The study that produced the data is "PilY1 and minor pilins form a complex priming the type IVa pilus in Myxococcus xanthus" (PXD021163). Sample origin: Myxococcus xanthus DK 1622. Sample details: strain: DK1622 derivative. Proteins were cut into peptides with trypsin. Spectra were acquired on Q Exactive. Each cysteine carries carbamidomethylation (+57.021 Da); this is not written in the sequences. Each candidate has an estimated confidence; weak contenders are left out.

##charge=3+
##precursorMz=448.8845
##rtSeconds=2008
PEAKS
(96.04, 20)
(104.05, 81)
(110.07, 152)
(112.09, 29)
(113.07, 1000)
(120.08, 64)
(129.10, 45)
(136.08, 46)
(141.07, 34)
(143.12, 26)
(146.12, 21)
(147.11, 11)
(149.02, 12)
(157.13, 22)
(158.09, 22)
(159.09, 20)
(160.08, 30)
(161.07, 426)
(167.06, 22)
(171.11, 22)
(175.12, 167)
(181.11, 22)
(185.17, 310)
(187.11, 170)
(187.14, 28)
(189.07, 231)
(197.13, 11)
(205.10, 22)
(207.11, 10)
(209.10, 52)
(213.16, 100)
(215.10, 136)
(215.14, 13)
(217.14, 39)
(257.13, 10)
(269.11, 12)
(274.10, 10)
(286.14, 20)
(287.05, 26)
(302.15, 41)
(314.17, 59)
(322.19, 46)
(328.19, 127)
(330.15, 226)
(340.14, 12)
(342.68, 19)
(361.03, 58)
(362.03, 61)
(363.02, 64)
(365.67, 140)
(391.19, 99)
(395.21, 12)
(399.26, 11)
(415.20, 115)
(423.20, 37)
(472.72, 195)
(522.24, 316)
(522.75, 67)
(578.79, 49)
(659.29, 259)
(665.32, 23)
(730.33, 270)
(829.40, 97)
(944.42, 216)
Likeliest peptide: GMLVDVAHMSER (99%)
PTMs: none
Chemical formula: C55H93N17O18S2
Mass error: -0.7 ppm
Explained intensity: 69%
Bond coverage: 9 of 11
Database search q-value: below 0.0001
Taxon: Myxococcus xanthus
Neutral mass: 1343.632 Da
Assignments:
- 104.05: imm. M
- 110.07: imm. H
- 112.09: imm. R-17
- 143.12: internal VA-28
- 158.09: y1-17
- 161.07: a2
- 171.11: internal VA
- 175.12: y1
- 181.11: internal AH-28
- 185.17: internal LV-28
- 187.11: internal VD-28
- 189.07: b2
- 209.10: internal AH
- 213.16: internal LV
- 215.10: internal VD
- 269.11: internal HM
- 286.14: internal DVA
- 302.15: b3
- 314.17: internal VDV
- 328.19: internal LVD
- 330.15: y5^2+
- 340.14: internal AHM
- 365.67: y6^2+
- 391.19: y3
- 415.20: y7^2+
- 423.20: internal DVAH
- 472.72: y8^2+
- 522.24: y4
- 578.79: y10^2+
- 659.29: y5
- 730.33: y6
- 829.40: y7
- 944.42: y8